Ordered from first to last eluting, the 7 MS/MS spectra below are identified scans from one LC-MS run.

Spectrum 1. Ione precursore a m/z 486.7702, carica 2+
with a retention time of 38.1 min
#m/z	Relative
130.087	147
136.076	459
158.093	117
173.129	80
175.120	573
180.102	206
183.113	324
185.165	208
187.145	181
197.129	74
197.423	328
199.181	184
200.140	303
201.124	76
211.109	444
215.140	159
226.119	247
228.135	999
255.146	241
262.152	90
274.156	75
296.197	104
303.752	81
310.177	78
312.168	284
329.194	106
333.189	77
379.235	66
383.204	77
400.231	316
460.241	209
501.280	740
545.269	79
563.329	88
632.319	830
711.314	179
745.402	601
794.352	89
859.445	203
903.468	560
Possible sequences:
1. LNIMTAGPR - firm
Peak assignments: 175.12 -> y1 | 329.19 -> y3 | 400.23 -> y4 | 501.28 -> y5 | 632.32 -> y6 | 745.40 -> y7 | 859.45 -> y8 | 228.14 -> b2 | 158.09 -> y1-NH3 | 255.15 -> y2-NH3 | 312.17 -> y3-NH3 | 383.20 -> y4-NH3 | 211.11 -> b2-NH3 | 200.14 -> a2 | 226.12 -> int(AGP)

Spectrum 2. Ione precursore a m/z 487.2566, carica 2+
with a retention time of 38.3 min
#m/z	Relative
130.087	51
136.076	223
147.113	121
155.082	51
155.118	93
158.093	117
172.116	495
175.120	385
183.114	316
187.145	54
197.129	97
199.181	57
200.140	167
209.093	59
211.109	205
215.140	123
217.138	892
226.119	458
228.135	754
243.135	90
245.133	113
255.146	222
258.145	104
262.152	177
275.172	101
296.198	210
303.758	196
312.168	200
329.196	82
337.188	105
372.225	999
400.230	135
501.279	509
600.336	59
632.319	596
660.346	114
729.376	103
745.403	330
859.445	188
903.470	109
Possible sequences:
1. MLELDPQK - firm
Peak assignments: 147.11 -> y1 | 275.17 -> y2 | 372.23 -> y3 | 600.34 -> y5 | 729.38 -> y6 | 245.13 -> b2 | 130.09 -> y1-NH3 | 258.15 -> y2-NH3 | 217.14 -> a2
Looks chimeric with: LNIMTAGPR/2 at m/z 486.77, with 175.12 -> y1 | 228.14 -> b2 | 329.20 -> y3 | 400.23 -> y4 | 501.28 -> y5 | 632.32 -> y6 | 745.40 -> y7 | 859.45 -> y8

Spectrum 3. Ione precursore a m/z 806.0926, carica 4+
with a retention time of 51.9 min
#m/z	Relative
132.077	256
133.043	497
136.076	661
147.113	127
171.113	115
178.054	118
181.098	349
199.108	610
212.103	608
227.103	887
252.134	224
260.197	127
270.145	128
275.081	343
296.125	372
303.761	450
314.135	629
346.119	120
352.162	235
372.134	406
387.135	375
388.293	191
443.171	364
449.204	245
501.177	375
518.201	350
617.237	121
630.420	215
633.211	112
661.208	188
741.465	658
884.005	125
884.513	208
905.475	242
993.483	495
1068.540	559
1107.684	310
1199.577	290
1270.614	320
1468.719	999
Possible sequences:
1. SSPNC(cam)APEC(cam)NC(cam)PESYPTAMYC(cam)DELKLK - good
Peak assignments: 147.11 -> y1 | 260.20 -> y2 | 388.29 -> y3 | 630.42 -> y5 | 905.48 -> y7 | 1068.54 -> y8 | 1199.58 -> y9 | 1270.61 -> y10 | 1468.72 -> y12 | 617.24 -> b6 | 252.13 -> int(PTA-H2O) | 270.15 -> int(PTA) | 296.13 -> int(PES-H2O) | 314.14 -> int(PES) | 346.12 -> int(NC(cam)A) | 372.13 -> int(PNC(cam)) | 387.14 -> int(PEC(cam)) | 443.17 -> int(PNC(cam)A) | 449.20 -> int(SYPT) | 501.18 -> int(PEC(cam)N) | 661.21 -> int(PEC(cam)NC(cam)) | 133.04 -> imm C(cam) | 136.08 -> imm Y

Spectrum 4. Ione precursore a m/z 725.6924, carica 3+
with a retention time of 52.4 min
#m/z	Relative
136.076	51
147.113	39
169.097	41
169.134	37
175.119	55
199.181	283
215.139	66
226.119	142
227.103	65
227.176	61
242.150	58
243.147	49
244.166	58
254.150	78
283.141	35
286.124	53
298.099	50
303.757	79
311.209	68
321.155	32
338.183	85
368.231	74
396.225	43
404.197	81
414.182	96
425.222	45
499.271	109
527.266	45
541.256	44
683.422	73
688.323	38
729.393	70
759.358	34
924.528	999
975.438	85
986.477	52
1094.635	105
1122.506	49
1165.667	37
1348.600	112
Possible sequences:
1. IIGTLQNSPEFSEAFHC(cam)PK - firm
Peak assignments: 147.11 -> y1 | 244.17 -> y2 | 404.20 -> y3 | 541.26 -> y4 | 688.32 -> y5 | 759.36 -> y6 | 975.44 -> y8 | 1122.51 -> y9 | 1348.60 -> y11 | 227.18 -> b2 | 199.18 -> a2 | 215.14 -> int(TL) | 227.10 -> int(PE) | 242.15 -> int(LQ) | 298.10 -> int(HC(cam))

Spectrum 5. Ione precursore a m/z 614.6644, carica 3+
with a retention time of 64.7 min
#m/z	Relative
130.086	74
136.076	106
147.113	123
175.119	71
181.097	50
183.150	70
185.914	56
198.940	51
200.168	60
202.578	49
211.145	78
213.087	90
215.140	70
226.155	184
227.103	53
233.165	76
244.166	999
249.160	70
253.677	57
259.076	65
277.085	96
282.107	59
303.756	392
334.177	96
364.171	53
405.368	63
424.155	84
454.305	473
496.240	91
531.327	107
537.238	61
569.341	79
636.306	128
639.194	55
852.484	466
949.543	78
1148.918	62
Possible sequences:
1. LFEM(ox)VLGSPPDSVPLPK - good
Peak assignments: 147.11 -> y1 | 244.17 -> y2 | 454.31 -> y4 | 852.48 -> y8 | 949.54 -> y9 | 537.24 -> b4 | 636.31 -> b5 | 130.09 -> y1-NH3 | 226.16 -> y2-H2O | 233.17 -> a2 | 183.15 -> int(PL-CO) | 211.15 -> int(PL) | 213.09 -> int(PD) | 259.08 -> int(EM(ox)-H2O) | 277.09 -> int(EM(ox)) | 424.16 -> int(FEM(ox)) | 496.24 -> int(PPDSV)

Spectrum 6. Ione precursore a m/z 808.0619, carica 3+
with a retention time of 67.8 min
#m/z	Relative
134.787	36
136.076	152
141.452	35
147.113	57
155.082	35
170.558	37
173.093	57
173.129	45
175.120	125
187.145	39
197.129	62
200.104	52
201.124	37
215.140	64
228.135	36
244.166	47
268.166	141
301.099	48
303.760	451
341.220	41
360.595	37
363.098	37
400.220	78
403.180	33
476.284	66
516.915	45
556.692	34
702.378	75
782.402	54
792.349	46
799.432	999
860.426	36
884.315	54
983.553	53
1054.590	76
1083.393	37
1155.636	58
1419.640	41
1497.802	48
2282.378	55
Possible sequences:
1. ASC(cam)SDSEFAQALTAAIPPESLTR - good
Peak assignments: 175.12 -> y1 | 476.28 -> y4 | 702.38 -> y6 | 799.43 -> y7 | 400.22 -> y7 2+ | 983.55 -> y9 | 1054.59 -> y10 | 1155.64 -> y11 | 884.32 -> b8 | 1083.39 -> b10 | 782.40 -> y7-NH3 | 301.10 -> b3-H2O | 155.08 -> int(TA-H2O) | 173.09 -> int(TA) | 173.13 -> int(SL-CO) | 187.15 -> int(LT-CO) | 197.13 -> int(LT-H2O) | 200.10 -> int(AQ) | 201.12 -> int(SL) | 215.14 -> int(LT) | 363.10 -> int(C(cam)SD)

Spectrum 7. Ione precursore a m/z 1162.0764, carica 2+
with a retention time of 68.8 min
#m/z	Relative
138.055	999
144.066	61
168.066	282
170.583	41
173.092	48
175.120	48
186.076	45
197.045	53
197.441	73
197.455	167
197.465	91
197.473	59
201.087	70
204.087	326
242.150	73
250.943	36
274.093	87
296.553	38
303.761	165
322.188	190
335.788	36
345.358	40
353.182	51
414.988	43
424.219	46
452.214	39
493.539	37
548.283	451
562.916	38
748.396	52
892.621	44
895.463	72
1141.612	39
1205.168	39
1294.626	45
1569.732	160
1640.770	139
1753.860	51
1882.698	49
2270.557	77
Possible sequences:
1. AELQQIATNDNMVFTVPEFR - good
Peak assignments: 175.12 -> y1 | 322.19 -> y2 | 548.28 -> y4 | 748.40 -> y6 | 895.46 -> y7 | 1569.73 -> y13 | 1640.77 -> y14 | 1753.86 -> y15 | 201.09 -> b2 | 424.22 -> b4-H2O | 173.09 -> a2

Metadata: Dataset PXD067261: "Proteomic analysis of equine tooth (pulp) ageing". The biological source of the sample is Equus caballus. Sample conditions: material: dental pulp of cheek tooth; extract: guanidine hydrochloride extract. enzyme=trypsin. Acquisition instrument: Q Exactive HF.